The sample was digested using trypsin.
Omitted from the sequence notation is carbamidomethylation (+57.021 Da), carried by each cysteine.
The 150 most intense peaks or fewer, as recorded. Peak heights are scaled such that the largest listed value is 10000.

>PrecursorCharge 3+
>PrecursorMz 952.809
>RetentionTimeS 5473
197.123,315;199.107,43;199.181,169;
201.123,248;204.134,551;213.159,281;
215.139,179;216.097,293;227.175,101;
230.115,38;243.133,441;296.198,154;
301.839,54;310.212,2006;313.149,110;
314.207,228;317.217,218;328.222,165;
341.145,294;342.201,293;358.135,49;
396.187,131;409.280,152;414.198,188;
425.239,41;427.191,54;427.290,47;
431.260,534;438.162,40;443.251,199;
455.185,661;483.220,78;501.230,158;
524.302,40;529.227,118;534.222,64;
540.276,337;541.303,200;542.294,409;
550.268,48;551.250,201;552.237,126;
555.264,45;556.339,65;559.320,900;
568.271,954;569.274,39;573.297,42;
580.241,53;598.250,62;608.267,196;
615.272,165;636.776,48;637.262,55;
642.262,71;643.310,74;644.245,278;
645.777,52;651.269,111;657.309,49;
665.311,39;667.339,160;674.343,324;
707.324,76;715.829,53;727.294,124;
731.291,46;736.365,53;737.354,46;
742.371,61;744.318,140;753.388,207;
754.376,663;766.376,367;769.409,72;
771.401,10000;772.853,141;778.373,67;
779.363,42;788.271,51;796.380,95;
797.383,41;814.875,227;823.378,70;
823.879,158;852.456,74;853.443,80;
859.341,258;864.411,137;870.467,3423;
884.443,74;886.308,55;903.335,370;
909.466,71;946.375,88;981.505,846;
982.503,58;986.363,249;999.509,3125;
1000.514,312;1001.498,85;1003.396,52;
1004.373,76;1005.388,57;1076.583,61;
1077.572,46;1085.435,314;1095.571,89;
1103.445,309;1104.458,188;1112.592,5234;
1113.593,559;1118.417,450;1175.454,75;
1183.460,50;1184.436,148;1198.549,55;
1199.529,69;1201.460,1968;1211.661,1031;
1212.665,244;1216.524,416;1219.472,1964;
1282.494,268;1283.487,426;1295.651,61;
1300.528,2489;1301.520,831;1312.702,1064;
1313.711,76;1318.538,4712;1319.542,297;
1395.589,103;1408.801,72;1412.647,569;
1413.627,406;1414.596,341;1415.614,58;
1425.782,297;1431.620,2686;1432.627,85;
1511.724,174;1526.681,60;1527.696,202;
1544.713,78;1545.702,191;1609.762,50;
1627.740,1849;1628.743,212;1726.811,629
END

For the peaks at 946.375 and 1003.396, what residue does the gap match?
They sit 57.021 apart, and that matches glycine (G) (residue mass 57.021).

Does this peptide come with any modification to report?
None to report.

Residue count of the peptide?
The peptide has 28 residues.

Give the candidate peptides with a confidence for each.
{"SGAPTSNEDSGDTVLLTVLEVPDQNLGK": "99%"}

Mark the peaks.
- int PT, 199.107
- int LL-CO, 199.181
- int TV, 201.123
- y2, 204.134
- int VL, 213.159
- int LT, 215.139
- b3, 216.097
- int LL, 227.175
- int LE, 243.133
- int TVL-H2O, 296.198
- int LLT-H2O, 310.212
- b4, 313.149
- int TVL, 314.207
- y3, 317.217
- int LLT, 328.222
- int PDQ, 341.145
- int VLE, 342.201
- int DQN, 358.135
- b5-H2O, 396.187
- b5, 414.198
- int TVLL, 427.290
- y4, 431.260
- int TVLE, 443.251
- int PDQN, 455.185
- b6-H2O, 483.220
- b6, 501.230
- int PTSNE, 529.227
- y5-NH3, 542.294
- y5, 559.320
- int PDQNL, 568.271
- int PDQNL M+1, 569.274
- b7-NH3, 598.250
- b7, 615.272
- y6, 674.343
- b8-NH3, 727.294
- b8, 744.318
- y7-H2O, 753.388
- y7-NH3, 754.376
- y7, 771.401
- y8-H2O, 852.456
- y8-NH3, 853.443
- b9, 859.341
- y8, 870.467
- b10, 946.375
- y9-H2O, 981.505
- y9-H2O M+1, 982.503
- b11-NH3, 986.363
- y9, 999.509
- y9 M+1, 1000.514
- b11, 1003.396
- y10-NH3, 1095.571
- y10, 1112.592
- y10 M+1, 1113.593
- b12, 1118.417
- b13-H2O, 1201.460
- y11, 1211.661
- y11 M+1, 1212.665
- b13, 1219.472
- b14-H2O, 1300.528
- b14-H2O M+1, 1301.520
- y12, 1312.702
- y12 M+1, 1313.711
- b14, 1318.538
- b14 M+1, 1319.542
- b15-NH3, 1414.596
- y13, 1425.782
- b15, 1431.620
- b15 M+1, 1432.627
- b16-H2O, 1526.681
- b16, 1544.713
- b17-H2O, 1627.740
- b17-H2O M+1, 1628.743
- b18-H2O, 1726.811